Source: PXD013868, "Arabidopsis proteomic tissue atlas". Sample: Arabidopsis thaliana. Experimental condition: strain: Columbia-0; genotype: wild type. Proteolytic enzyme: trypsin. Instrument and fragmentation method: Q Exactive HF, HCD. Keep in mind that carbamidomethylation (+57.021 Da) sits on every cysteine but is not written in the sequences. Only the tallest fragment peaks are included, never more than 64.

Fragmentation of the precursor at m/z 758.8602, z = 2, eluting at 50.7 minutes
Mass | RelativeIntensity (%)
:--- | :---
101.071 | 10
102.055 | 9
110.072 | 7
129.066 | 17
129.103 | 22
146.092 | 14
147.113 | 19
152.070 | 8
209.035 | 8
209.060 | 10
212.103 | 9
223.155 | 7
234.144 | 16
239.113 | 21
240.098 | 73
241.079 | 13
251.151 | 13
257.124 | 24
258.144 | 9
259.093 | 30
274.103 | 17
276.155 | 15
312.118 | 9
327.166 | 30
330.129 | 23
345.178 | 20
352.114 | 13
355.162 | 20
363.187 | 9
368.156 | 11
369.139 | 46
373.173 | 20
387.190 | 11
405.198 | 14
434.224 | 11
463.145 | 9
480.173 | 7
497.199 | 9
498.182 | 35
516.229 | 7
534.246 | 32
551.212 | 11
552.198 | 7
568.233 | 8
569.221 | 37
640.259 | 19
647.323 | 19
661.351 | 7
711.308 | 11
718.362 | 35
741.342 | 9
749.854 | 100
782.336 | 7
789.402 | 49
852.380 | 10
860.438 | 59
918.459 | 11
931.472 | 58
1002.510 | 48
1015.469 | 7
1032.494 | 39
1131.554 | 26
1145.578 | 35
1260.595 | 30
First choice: QQEEAAAAAIEEEK
Reliability: firm, 99%
Modified residues: none | Molecular formula: C62H101N17O27 | Calculated monoisotopic mass: 1515.7053 Da | Precursor error: +0.4 ppm | Cleavages seen: 12 of 13 | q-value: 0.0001 | Measured neutral mass: 1515.706 Da
Ion assignments:
mz,ion
147.113,y1
276.155,y2
405.198,y3
534.246,y4
647.323,y5
718.362,y6
789.402,y7
860.438,y8
931.472,y9
1002.510,y10
1131.554,y11
1260.595,y12
257.124,b2
129.103,y1-H2O
258.144,y2-H2O
387.190,y3-H2O
516.229,y4-H2O
239.113,b2-H2O
240.098,b2-NH3
368.156,b3-H2O
369.139,b3-NH3
497.199,b4-H2O
498.182,b4-NH3
568.233,b5-H2O
569.221,b5-NH3
640.259,b6-NH3
782.336,b8-NH3
852.380,b9-H2O
101.071,a1
749.854,precursor-H2O 2+
241.079,int EE-H2O
259.093,int EE
312.118,int EEA-H2O
330.129,int EEA
102.055,E immonium
Likely co-fragmented peptide: ESGVINEQNLAESK (2+), giving y2 234.144, b3 274.103, y3 363.187, b4 373.173, y4 434.224, y6 661.351, y8 918.459, y9 1032.494, y10 1145.578